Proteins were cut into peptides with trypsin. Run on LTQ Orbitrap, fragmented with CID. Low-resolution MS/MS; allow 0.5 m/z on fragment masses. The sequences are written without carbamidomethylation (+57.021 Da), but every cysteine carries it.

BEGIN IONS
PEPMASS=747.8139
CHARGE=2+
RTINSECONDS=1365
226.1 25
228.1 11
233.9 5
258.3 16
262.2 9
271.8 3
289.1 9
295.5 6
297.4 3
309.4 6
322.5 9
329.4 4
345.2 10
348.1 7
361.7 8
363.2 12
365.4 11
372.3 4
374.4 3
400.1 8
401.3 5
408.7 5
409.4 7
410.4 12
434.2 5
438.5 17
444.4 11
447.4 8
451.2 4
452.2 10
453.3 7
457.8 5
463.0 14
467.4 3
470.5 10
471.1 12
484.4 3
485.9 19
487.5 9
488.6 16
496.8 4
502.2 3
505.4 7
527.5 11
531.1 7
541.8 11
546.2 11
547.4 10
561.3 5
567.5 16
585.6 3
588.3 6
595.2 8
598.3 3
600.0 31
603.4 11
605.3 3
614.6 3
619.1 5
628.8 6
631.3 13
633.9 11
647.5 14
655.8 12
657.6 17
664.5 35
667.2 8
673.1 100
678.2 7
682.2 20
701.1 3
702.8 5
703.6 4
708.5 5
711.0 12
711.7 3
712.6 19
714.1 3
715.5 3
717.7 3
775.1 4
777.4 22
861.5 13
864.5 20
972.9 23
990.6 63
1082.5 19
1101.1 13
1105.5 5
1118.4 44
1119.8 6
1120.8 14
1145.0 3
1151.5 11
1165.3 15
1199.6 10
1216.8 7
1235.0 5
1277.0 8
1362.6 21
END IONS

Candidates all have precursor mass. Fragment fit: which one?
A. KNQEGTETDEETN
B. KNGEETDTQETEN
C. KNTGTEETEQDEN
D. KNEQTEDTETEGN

Choice C, KNTGTEETEQDEN. The number of matched b and y ions is 9 for A, 6 for B, 13 for C and 5 for D.

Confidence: 0.99
Peaks accounted for: 262.2 (y2 +EN); 505.4 (y4 +QD); 864.5 (y7 +ETE); 1151.5 (y10 +GTE); 401.3 (b4); 631.3 (b6 +TE); 861.5 (b8 +ET); 990.6 (b9 +E); 1118.4 (b10 +Q); 1362.6 (b12 +DE); 484.4 (b5-H2O); 673.1 (b12-H2O²⁺); 603.4 (a6)